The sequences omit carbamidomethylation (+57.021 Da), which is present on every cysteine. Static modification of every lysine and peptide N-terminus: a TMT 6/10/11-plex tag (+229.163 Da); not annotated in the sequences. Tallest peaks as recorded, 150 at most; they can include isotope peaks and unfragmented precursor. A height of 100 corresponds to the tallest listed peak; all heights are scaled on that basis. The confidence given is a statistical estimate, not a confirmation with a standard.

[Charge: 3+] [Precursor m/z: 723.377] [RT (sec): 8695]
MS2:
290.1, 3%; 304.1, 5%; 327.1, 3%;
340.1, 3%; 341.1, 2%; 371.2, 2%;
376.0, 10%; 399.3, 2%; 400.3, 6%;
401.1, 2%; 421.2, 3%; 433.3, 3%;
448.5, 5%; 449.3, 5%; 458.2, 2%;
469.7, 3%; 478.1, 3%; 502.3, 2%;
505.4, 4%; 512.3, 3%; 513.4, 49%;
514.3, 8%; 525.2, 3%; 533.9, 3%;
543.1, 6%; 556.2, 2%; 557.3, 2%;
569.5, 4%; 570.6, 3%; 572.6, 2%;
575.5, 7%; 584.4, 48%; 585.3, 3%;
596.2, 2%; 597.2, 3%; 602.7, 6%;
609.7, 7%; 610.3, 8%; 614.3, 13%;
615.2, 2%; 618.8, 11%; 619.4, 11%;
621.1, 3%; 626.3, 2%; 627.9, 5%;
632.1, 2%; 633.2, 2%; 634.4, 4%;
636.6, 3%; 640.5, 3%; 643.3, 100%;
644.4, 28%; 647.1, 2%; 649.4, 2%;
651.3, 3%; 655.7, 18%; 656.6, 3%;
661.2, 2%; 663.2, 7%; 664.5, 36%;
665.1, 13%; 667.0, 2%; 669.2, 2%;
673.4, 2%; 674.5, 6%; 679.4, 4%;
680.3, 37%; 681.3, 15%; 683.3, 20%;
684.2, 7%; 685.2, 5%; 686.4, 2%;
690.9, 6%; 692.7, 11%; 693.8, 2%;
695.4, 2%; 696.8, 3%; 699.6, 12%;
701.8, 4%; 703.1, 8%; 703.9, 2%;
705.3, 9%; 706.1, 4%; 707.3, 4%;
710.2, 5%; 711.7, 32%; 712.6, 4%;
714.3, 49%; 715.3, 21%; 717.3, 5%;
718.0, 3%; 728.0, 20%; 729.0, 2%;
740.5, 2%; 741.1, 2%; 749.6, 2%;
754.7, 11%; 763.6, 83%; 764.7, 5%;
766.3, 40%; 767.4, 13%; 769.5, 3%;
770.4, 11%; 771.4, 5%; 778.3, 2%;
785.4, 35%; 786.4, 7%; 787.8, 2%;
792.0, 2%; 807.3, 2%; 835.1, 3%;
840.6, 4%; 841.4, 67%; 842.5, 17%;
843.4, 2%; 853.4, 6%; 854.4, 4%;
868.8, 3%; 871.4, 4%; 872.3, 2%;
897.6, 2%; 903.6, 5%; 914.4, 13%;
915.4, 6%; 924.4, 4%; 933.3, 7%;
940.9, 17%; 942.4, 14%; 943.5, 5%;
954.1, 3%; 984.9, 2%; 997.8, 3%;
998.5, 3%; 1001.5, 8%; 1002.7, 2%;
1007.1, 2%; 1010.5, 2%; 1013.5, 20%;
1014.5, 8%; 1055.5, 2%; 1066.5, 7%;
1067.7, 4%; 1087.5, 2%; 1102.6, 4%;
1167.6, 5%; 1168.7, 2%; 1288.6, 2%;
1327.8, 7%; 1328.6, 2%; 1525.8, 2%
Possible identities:
1. AVLPCAPQTSEAAPLEER, probability 0.99
Mods: only the fixed ones
Calculated mass: 2167.1146 Da
Share of listed intensity explained: 53%
Backbone bonds with an ion: 13 of 17
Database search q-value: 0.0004
Protein match: Iron-sulfur cluster assembly factor IBA57, mitochondrial (Iba57, D4ADG2)
Species: Rattus norvegicus
Termini: one end was not made by the enzyme
Order not shown by the fragments: A1-V2, P7-Q8, P14-L15, E17-R18
Peak annotations: 643.3 (y5) | 763.6 (b13++) | 841.4 (b6) | 513.4 (b3) | 714.3 (y6) | 584.4 (b9++) | 664.5 (y12++) | 785.4 (y7) | 644.4 (y5 iso1) | 715.3 (y6 iso1) | 683.3 (b11-H2O++) | 728.0 (b12++) | 842.5 (b6 iso1) | 914.4 (y8) | 699.6 (y13++) | 692.7 (b11++) | 770.4 (b5) | 618.8 (b10-H2O++) | 610.3 (b4) | 1001.5 (y9) | 514.3 (b3 iso1) | 786.4 (y7 iso1) | 1066.5 (b8) | 400.3 (b2) | 915.4 (y8 iso1) | 771.4 (b5 iso1) | 304.1 (y2) | 1167.6 (b9) | 1102.6 (y10) | 1067.7 (b8 iso1) | 433.3 (y3) | 1525.8 (b13) | 626.3 (y5-NH3) | 1168.7 (b9 iso1)

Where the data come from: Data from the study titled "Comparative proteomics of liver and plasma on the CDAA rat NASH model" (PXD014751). The sample comes from Rattus norvegicus. Experimental condition: strain: Han Wistar (RjHan:WI); time: 12 weeks on diet; diet: CDAA and CSAA animals mixed in one TMT plex. For digestion, trypsin was used. Instrument: Orbitrap Fusion Lumos, CID. Low-resolution MS/MS; allow 0.5 m/z on fragment masses.